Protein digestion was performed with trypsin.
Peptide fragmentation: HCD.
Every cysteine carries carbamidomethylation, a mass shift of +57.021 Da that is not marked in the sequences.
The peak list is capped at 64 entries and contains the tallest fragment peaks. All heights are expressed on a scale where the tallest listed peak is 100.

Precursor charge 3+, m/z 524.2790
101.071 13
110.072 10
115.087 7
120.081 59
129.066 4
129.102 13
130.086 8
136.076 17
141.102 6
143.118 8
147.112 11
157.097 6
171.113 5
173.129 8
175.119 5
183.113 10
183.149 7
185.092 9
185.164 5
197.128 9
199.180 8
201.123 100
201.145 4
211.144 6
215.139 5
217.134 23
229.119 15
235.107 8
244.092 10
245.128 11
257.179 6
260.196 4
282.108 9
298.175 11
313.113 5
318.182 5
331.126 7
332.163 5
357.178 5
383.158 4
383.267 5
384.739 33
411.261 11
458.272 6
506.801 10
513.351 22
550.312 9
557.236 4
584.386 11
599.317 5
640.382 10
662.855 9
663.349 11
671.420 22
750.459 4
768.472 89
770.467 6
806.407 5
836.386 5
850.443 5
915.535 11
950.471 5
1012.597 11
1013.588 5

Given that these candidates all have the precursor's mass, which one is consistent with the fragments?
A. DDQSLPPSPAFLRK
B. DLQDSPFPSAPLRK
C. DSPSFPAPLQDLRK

Choose B, DLQDSPFPSAPLRK. b and y ions matched in the spectrum: 5 for A, 14 for B and 1 for C.

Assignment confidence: confident, 99%
Identified fragments:
* 101.071 = immonium Q
* 120.081 = immonium F
* 129.102 = y1-H2O
* 130.086 = y1-NH3
* 147.112 = y1
* 157.097 = internal-SP-CO
* 183.149 = internal-PL-CO
* 185.092 = internal-SP
* 201.123 = a2
* 211.144 = internal-PL
* 217.134 = internal-PF-CO
* 229.119 = b2
* 244.092 = internal-QD
* 245.128 = internal-PF
* 257.179 = y4^2+
* 313.113 = internal-QDS-H2O
* 331.126 = internal-QDS
* 332.163 = internal-SPF
* 357.178 = b3
* 384.739 = y7^2+
* 458.272 = y8^2+
* 506.801 = y9^2+
* 513.351 = y4
* 550.312 = y10^2+
* 584.386 = y5
* 599.317 = y11-NH3^2+
* 662.855 = y12-H2O^2+
* 663.349 = y12-NH3^2+
* 671.420 = y6
* 750.459 = y7-H2O
* 768.472 = y7
* 915.535 = y8
* 1012.597 = y9